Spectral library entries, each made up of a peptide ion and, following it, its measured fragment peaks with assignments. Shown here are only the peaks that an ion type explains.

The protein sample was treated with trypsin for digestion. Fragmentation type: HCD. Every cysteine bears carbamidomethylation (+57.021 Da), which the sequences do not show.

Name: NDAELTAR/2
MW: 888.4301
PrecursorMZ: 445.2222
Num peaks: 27
158.092 9 y1-NH3
175.119 31 y1
202.081 27 a2
212.065 3 b2-H2O
213.049 10 b2-NH3
229.128 9 y2-NH3
230.076 57 b2
246.154 15 y2
283.104 4 b3-H2O
284.086 16 b3-NH3
298.101 3 int(DAE-H2O)
301.113 20 b3
314.171 3 int(AEL)
316.112 4 int(DAE)
330.177 12 y3-NH3
347.202 60 y3
412.144 5 b4-H2O
413.129 3 b4-NH3
442.276 4 y4-H2O
460.286 78 y4
543.240 4 b5
571.318 23 y5-H2O
589.328 89 y5
642.355 3 y6-H2O
660.364 100 y6
757.377 3 y7-H2O
775.388 23 y7
Reliability: 99%

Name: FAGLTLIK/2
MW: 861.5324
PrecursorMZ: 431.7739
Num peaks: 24
143.117 11 int(GL-CO)
147.112 21 y1
171.113 7 int(GL)
187.144 6 int(LT-CO)
191.118 91 a2
197.128 2 int(LT-H2O)
215.138 11 int(LT)
219.113 29 b2
242.150 3 int(AGL)
242.185 2 y2-H2O
254.149 20 int(GLT-H2O)
260.197 33 y2
272.159 31 int(GLT)
276.134 13 b3
343.198 8 int(AGLT)
373.281 10 y3
385.244 23 int(GLTL)
472.258 3 b5-H2O
474.328 17 y4
587.414 3 y5
626.427 3 y6-H2O
644.433 100 y6
697.463 3 y7-H2O
715.471 63 y7
Reliability: 99%

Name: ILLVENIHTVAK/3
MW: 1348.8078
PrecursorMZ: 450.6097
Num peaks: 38
143.118 18 int(VA-CO)
147.113 14 y1
171.112 3 int(VA)
185.165 66 int(LV-CO)
199.180 100 a2
200.139 4 y2-H2O
201.123 16 y2-NH3
213.160 22 int(LV)
218.150 11 y2
221.103 2 int(HT-H2O)
227.175 52 b2
229.118 10 int(VE)
239.113 6 int(HT)
244.093 5 int(EN)
251.150 2 int(IH)
317.219 5 y3
342.202 2 int(LVE)
343.161 6 int(VEN)
352.197 2 int(IHT)
391.730 2 y7++
400.255 2 y4-H2O
409.220 8 int(HTVA)
418.263 19 y4
447.245 12 y8-H2O++
456.248 15 y8++
466.242 6 int(NIHT)
494.235 8 int(ENIH)
496.779 2 y9-H2O++
505.784 17 y9++
537.315 9 y5-H2O
555.324 30 y5
562.327 8 y10++
668.403 10 y6
782.453 27 y7
893.486 9 y8-H2O
894.477 8 y8-NH3
911.491 53 y8
1010.566 18 y9
Reliability: 99%

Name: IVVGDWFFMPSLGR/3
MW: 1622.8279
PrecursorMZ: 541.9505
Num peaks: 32
157.097 2 int(VG)
158.093 2 y1-NH3
159.092 8 immonium W
171.115 1 int(LG)
173.129 3 int(SL-CO)
175.119 7 y1
185.093 2 int(PS)
185.164 12 a2
201.123 3 int(SL)
213.160 9 b2
215.115 1 y2-NH3
265.158 16 y5++
272.124 2 int(VGD)
279.117 2 int(FM)
328.200 2 y3-NH3
345.224 3 y3
359.135 3 int(GDW)
432.257 17 y4
458.202 2 int(VGDW)
481.223 2 int(WFF)
506.202 3 int(GDWF)
511.301 7 y5-H2O
512.285 6 y5-NH3
529.310 100 y5
596.251 2 int(DWFF)
642.357 3 a6
660.350 24 y6
670.360 7 b6
789.428 3 a7
807.418 17 y7
817.426 3 b7
954.494 2 y8
Reliability: 99%

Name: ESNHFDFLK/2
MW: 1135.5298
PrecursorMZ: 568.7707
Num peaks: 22
147.113 100 y1
189.087 20 a2
199.071 11 b2-H2O
217.081 18 b2
260.197 31 y2
400.160 10 int(HFD)
403.715 7 y6++
407.264 23 y3
410.170 9 int(FDF)
440.188 7 a4
450.169 10 b4-H2O
468.184 10 b4
504.254 7 y8++
522.297 7 y4
559.765 38 precursor-H2O++
669.357 27 y5
712.267 74 b6-H2O
730.277 42 b6
806.418 10 y6
859.339 31 b7-H2O
860.339 32 b7-H2O iso1
877.342 37 b7
Reliability: 99%

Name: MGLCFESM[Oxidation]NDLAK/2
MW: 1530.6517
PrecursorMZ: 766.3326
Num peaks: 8
147.112 31 y1
189.069 42 b2
218.150 21 y2
302.154 32 b3
794.370 35 y7
923.417 100 y8
1006.485 32 y9-CH4SO
1070.487 41 y9
Reliability: 99%